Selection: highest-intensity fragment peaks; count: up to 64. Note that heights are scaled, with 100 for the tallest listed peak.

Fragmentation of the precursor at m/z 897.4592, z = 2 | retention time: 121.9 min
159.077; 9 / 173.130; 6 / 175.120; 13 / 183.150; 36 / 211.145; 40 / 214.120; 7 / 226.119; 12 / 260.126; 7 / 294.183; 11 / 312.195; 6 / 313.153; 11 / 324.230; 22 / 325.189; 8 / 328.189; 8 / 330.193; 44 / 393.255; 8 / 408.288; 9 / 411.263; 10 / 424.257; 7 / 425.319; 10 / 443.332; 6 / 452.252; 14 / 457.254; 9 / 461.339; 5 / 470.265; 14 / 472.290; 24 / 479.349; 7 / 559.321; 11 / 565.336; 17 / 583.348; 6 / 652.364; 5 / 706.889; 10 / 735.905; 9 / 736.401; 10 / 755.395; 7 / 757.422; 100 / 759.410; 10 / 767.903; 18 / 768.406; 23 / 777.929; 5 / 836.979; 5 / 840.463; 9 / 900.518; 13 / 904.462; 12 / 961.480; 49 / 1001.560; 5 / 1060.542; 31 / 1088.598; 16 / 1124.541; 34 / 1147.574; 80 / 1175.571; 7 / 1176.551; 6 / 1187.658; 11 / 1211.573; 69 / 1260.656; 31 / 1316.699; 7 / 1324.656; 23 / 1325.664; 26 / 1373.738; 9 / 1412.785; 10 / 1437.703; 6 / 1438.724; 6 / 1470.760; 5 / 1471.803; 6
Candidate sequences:
#1 TGTPLLSYGM(ox)PTSPTVR (99%)
Chemical formula: C78H128N20O26S | Error: +0.5 ppm | Share of listed intensity explained: 66% | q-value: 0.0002 | From protein: Putative fatty-acid--CoA ligase FadD21 (fadD21, P9WQ49) | Measured neutral mass: 1792.904 Da | Residues the ladder does not order: T1-G2, P4-L5, P11-T12, P14-V16
Assignments: 159.077 is b2 | 175.120 is y1 | 260.126 is b3 | 294.183 is TPL-H2O internal | 312.195 is TPL internal | 324.230 is PLL internal | 411.263 is PLLS internal | 452.252 is b5-H2O | 470.265 is b5 | 472.290 is y4 | 559.321 is y5 | 565.336 is b6-H2O | 583.348 is b6 | 652.364 is b7-H2O | 735.905 is y14-CH4SO++ | 736.401 is y14-CH4SO++ isotope | 757.422 is y7 | 767.903 is y14++ | 768.406 is y14++ isotope | 840.463 is y8-CH4SO | 904.462 is y8 | 961.480 is y9 | 1060.542 is y10-CH4SO | 1124.541 is y10 | 1147.574 is y11-CH4SO | 1211.573 is y11 | 1260.656 is y12-CH4SO | 1324.656 is y12 | 1325.664 is y12 isotope | 1373.738 is y13-CH4SO

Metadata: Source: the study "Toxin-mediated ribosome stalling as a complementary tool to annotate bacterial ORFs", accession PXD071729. Species sampled: Mycobacterium tuberculosis H37Rv. The digesting enzyme was trypsin. The measurements were made on Orbitrap Eclipse.